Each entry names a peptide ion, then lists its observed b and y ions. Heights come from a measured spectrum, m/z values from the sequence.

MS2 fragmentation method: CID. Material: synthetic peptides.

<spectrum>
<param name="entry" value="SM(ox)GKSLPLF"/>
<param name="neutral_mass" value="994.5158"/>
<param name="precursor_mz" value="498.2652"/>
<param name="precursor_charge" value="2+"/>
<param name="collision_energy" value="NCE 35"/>
<mz>166.086 235.075 279.170 359.184 376.223 415.726 420.191 454.749 489.307 576.339 620.307 717.360 761.456 830.444</mz>
<i>29 11 5 20 62 100 3 4 29 1 67 7 38 80</i>
<ion>"y(1)" "b(2)" "y(2)" "b(7)^2" "y(3)" "b(8)^2" "b(4)" "y(8)^2" "y(4)" "y(5)" "b(6)" "b(7)" "y(7)" "b(8)"</ion>
</spectrum>

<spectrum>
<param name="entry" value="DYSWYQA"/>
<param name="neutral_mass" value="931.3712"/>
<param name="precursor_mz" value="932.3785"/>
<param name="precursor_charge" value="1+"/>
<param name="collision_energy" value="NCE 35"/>
<mz>279.098 366.130 381.177 552.209 567.256 654.288 715.272 817.352 843.331</mz>
<i>2 2 13 9 10 18 89 5 100</i>
<ion>"b(2)" "b(3)" "y(3)" "b(4)" "y(4)" "y(5)" "b(5)" "y(6)" "b(6)"</ion>
</spectrum>

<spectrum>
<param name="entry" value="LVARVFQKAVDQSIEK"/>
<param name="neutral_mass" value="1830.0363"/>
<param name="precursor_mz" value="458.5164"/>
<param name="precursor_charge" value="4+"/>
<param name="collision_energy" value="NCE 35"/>
<mz>213.160 409.716 476.271 509.282 540.302 573.312 604.330</mz>
<i>4 1 2 1 100 25 1</i>
<ion>"b(2)" "y(7)^2" "y(4)" "y(9)^2" "y(14)^3" "y(10)^2" "y(5)"</ion>
</spectrum>

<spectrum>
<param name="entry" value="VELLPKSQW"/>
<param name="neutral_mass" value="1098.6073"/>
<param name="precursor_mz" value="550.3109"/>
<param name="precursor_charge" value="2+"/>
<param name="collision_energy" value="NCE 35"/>
<mz>205.097 229.118 342.202 436.255 448.266 455.286 500.777 645.336 758.420 871.504 895.525</mz>
<i>5 26 36 2 1 41 1 100 18 41 15</i>
<ion>"y(1)" "b(2)" "b(3)" "y(7)^2" "b(8)^2" "b(4)" "y(8)^2" "y(5)" "y(6)" "y(7)" "b(8)"</ion>
</spectrum>

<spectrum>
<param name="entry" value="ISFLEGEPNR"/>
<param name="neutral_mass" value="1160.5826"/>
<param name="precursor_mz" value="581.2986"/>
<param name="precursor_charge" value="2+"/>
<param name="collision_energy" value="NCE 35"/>
<mz>201.123 348.192 386.215 461.276 481.241 515.257 524.757 572.279 590.318 647.340 701.321 776.383 814.405 961.474 987.478 1048.506</mz>
<i>3 13 49 12 35 13 3 100 8 6 59 23 24 18 2 7</i>
<ion>"b(2)" "b(3)" "y(3)" "b(4)" "y(8)^2" "y(4)" "y(9)^2" "y(5)" "b(5)" "b(6)" "y(6)" "b(7)" "y(7)" "y(8)" "b(9)" "y(9)"</ion>
</spectrum>

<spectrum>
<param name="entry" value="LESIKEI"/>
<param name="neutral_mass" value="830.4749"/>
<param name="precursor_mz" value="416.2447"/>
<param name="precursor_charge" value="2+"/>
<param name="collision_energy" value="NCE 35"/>
<mz>132.102 243.134 261.145 330.166 350.697 359.703 389.239 443.250 502.324 571.345 589.356 700.388 718.398</mz>
<i>2 52 1 4 3 3 6 1 4 5 100 9 7</i>
<ion>"y(1)" "b(2)" "y(2)" "b(3)" "b(6)^2" "y(6)^2" "y(3)" "b(4)" "y(4)" "b(5)" "y(5)" "b(6)" "y(6)"</ion>
</spectrum>

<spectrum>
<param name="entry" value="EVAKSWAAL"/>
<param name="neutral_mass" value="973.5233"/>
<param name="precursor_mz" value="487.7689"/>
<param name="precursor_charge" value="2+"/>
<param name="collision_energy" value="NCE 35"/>
<mz>203.139 229.118 258.145 274.176 300.155 338.195 373.713 386.703 422.222 423.248 428.250 460.255 547.287 675.382 746.420 772.399 843.436 845.488</mz>
<i>46 19 5 22 8 8 30 5 100 5 3 35 24 19 27 14 38 5</i>
<ion>"y(2)" "b(2)" "b(5)^2" "y(3)" "b(3)" "y(6)^2" "y(7)^2" "b(7)^2" "b(8)^2" "y(8)^2" "b(4)" "y(4)" "y(5)" "y(6)" "y(7)" "b(7)" "b(8)" "y(8)"</ion>
</spectrum>

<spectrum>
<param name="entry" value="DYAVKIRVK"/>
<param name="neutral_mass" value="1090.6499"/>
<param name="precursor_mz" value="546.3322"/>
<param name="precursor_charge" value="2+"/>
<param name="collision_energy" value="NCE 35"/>
<mz>246.181 258.187 279.098 322.234 350.135 371.769 402.282 407.287 423.745 449.203 473.279 488.819 515.366 577.298 643.461 690.382 742.530 813.567 846.483 945.552</mz>
<i>3 4 35 5 55 15 16 41 13 16 11 100 53 2 62 7 30 16 6 10</i>
<ion>"y(2)" "y(4)^2" "b(2)" "y(5)^2" "b(3)" "y(6)^2" "y(3)" "y(7)^2" "b(7)^2" "b(4)" "b(8)^2" "y(8)^2" "y(4)" "b(5)" "y(5)" "b(6)" "y(6)" "y(7)" "b(7)" "b(8)"</ion>
</spectrum>

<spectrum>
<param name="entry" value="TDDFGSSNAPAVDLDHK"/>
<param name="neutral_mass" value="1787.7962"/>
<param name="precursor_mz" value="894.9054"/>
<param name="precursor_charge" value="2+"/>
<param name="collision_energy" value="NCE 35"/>
<mz>284.172 332.109 399.199 447.738 479.177 483.256 512.283 536.199 540.278 583.794 623.231 627.310 655.820 710.263 726.378 729.355 786.868 797.415 821.853 824.306 844.382 965.505 992.396 1063.433 1079.548 1162.501 1166.580 1253.612 1277.528 1310.634 1390.612 1457.702 1505.639 1572.729 1642.698</mz>
<i>23 19 12 3 6 3 44 8 3 4 9 91 23 9 30 58 100 18 8 21 5 74 3 10 51 32 55 27 19 44 5 3 21 3 9</i>
<ion>"y(2)" "b(3)" "y(3)" "y(8)^2" "b(4)" "y(9)^2" "y(4)" "b(5)" "y(10)^2" "y(11)^2" "b(6)" "y(5)" "y(13)^2" "b(7)" "y(6)" "y(14)^2" "y(15)^2" "y(7)" "b(16)^2" "b(8)" "y(16)^2" "y(9)" "b(10)" "b(11)" "y(10)" "b(12)" "y(11)" "y(12)" "b(13)" "y(13)" "b(14)" "y(14)" "b(15)" "y(15)" "b(16)"</ion>
</spectrum>

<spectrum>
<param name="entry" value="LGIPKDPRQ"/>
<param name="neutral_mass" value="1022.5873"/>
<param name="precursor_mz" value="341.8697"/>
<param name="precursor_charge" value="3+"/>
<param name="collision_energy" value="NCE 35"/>
<mz>171.113 200.619 255.176 258.132 284.197 303.178 312.689 322.180 370.706 400.230 427.248 439.266 455.759 515.257 624.372</mz>
<i>10 3 4 5 9 2 24 3 100 57 47 3 93 3 1</i>
<ion>"b(2)" "y(3)^2" "b(5)^2" "y(4)^2" "b(3)" "y(2)" "b(6)^2" "y(5)^2" "y(6)^2" "y(3)" "y(7)^2" "b(8)^2" "y(8)^2" "y(4)" "b(6)"</ion>
</spectrum>

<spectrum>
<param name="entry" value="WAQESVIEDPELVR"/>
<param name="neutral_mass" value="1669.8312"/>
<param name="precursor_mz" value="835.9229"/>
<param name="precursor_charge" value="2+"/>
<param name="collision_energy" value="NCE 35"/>
<mz>258.124 274.187 386.182 387.271 515.225 516.314 602.257 613.367 701.325 707.365 728.394 742.883 814.409 857.436 943.452 970.520 1058.479 1069.589 1156.621 1284.574 1285.663 1397.658 1413.722 1496.727</mz>
<i>3 2 5 4 8 3 4 65 18 14 42 1 14 58 14 100 24 24 28 2 15 2 2 6</i>
<ion>"b(2)" "y(2)" "b(3)" "y(3)" "b(4)" "y(4)" "b(5)" "y(5)" "b(6)" "y(12)^2" "y(6)" "y(13)^2" "b(7)" "y(7)" "b(8)" "y(8)" "b(9)" "y(9)" "y(10)" "b(11)" "y(11)" "b(12)" "y(12)" "b(13)"</ion>
</spectrum>

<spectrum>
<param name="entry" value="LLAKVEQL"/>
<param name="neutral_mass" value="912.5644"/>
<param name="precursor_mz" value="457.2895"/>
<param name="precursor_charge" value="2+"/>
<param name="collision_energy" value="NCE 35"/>
<mz>132.102 227.175 260.160 298.213 327.713 344.205 389.203 391.742 400.747 426.307 488.271 525.376 616.366 654.419 687.404 782.477 800.488</mz>
<i>4 45 5 5 2 6 4 48 16 7 2 3 5 14 100 29 7</i>
<ion>"y(1)" "b(2)" "y(2)" "b(3)" "b(6)^2" "y(6)^2" "y(3)" "b(7)^2" "y(7)^2" "b(4)" "y(4)" "b(5)" "y(5)" "b(6)" "y(6)" "b(7)" "y(7)"</ion>
</spectrum>

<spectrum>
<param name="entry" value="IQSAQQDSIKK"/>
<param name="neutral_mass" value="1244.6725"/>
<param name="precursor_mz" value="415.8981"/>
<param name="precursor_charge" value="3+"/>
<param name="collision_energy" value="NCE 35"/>
<mz>242.150 459.256 475.324 502.772 550.291 566.801 590.351</mz>
<i>10 4 2 100 2 12 2</i>
<ion>"b(2)" "y(8)^2" "y(4)" "y(9)^2" "b(10)^2" "y(10)^2" "y(5)"</ion>
</spectrum>